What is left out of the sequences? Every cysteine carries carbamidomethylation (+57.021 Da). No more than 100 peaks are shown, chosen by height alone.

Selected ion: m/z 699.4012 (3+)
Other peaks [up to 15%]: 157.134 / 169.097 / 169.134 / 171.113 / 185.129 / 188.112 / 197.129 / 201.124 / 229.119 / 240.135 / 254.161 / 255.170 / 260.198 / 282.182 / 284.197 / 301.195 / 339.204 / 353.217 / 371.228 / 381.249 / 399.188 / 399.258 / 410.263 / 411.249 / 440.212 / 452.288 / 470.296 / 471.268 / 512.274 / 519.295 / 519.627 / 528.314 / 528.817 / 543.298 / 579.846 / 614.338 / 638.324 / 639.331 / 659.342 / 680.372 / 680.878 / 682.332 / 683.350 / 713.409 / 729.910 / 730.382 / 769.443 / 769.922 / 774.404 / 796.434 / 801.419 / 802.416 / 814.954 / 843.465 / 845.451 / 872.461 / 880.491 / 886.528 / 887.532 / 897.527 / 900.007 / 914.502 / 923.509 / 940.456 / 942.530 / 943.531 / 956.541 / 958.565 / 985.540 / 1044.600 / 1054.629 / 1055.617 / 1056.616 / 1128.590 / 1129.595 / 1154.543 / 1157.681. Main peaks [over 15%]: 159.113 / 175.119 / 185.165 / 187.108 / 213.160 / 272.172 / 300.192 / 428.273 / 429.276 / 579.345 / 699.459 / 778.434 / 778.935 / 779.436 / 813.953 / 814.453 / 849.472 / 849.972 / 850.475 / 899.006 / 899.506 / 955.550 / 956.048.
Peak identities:
y1: 175.119
y3: 428.273
y4: 543.298
y5: 614.338
y6: 713.409
y8: 897.527
y9: 1044.600
y10: 1157.681
y10^2+: 579.345
y12^2+: 680.372
y13^2+: 729.910
y14^2+: 778.434
y15^2+: 813.953
y16^2+: 849.472
y17^2+: 899.006
y18^2+: 955.550
b2: 187.108
b3: 300.192
b4: 399.258
b5: 470.296
y3-H2O: 410.263
y3-NH3: 411.249
y14-NH3^2+: 769.922
b2-H2O: 169.097
b3-H2O: 282.182
b4-H2O: 381.249
b5-H2O: 452.288
a2: 159.113
int(AI-CO): 157.134
int(PV-CO): 169.134
int(VA): 171.113
int(AI): 185.129
int(VL-CO): 185.165
int(PV): 197.129
int(DL-CO): 201.124
int(VL): 213.160
int(DL): 229.119
int(AAP): 240.135
int(PR): 254.161
int(LVA): 284.197
int(VAAP): 339.204
int(PVSD): 399.188
int(PVSDL): 512.274
int(PVSDLF): 659.342
b2 isotope: 188.112
b3 isotope: 301.195
y3 isotope: 429.276
y10^2+ isotope: 579.846
y12^2+ isotope: 680.878
y14^2+ isotope: 778.935
y14^2+ 2nd isotope: 779.436
y15^2+ isotope: 814.453
y15^2+ 2nd isotope: 814.954
y16^2+ isotope: 849.972
y16^2+ 2nd isotope: 850.475
y17^2+ isotope: 899.506
y17^2+ 2nd isotope: 900.007
y18^2+ isotope: 956.048
y18^2+ 2nd isotope: 956.541
Possible sequences:
1) SVLVAAPVSDLFAIVADPRR | confident, 99%
PTMs: none
Formula: C95H158N26O27
Error: +1.3 ppm
Matched intensity: 80%
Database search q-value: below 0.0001
Precursor neutral mass: 2095.182 Da
Stretches of unproven order: S1-V2, S9-D10, A13-I14, P18-R19

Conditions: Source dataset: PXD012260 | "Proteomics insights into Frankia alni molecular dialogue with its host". Taxon: Frankia alni ACN14a. Recorded for this sample: strain: ACN14a. Proteins were subjected to digestion with trypsin. For these measurements the instrument was Q Exactive.